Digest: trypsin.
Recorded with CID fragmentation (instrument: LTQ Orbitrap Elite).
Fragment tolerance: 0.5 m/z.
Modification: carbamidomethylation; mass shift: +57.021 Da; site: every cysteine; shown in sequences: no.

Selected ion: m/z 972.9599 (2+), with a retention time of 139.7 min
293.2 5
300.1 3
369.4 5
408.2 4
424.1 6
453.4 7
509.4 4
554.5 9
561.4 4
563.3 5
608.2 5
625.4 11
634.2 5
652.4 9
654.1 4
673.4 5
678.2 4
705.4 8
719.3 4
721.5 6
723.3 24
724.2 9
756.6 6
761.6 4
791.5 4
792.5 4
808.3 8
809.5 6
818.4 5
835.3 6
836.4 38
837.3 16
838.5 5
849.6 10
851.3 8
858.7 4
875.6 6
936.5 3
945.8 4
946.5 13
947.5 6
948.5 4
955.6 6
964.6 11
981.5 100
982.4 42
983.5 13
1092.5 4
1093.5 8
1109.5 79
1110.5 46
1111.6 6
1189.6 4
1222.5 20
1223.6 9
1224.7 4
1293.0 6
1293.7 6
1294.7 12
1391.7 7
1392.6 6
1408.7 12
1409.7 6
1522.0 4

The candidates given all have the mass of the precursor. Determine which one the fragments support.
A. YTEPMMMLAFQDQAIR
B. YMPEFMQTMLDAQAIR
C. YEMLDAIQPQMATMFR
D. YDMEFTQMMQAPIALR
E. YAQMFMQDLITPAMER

Choice C (YEMLDAIQPQMATMFR). Per candidate, the matched b and y ions number 1 for A, 2 for B, 19 for C, 0 for D and 2 for E.

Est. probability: 99%
Peak assignments: y(8) = 981.5; y(9) = 1109.5; y(9) M+1 = 1110.5; y(8) M+1 = 982.4; b(7) = 836.4; b(6) = 723.3; y(10) = 1222.5; b(7) M+1 = 837.3; b(8)-H2O = 946.5; y(12) = 1408.7; y(5) = 625.4; b(6) M+1 = 724.2; b(5) = 652.4; y(10) M+1 = 1223.6; y(4) = 554.5; a(7) = 808.3; b(6)-H2O = 705.4; y(3) = 453.4; y(12) M+1 = 1409.7; y(11) = 1293.7; b(3) = 424.1; b(7)-H2O = 818.4; b(5)-H2O = 634.2; y(5)-NH3 = 608.2; b(2) = 293.2; y(9)-NH3 = 1092.5; b(10) = 1189.6; y(13) = 1522.0; y(13)++ = 761.6; a(4) = 509.4; a(8) = 936.5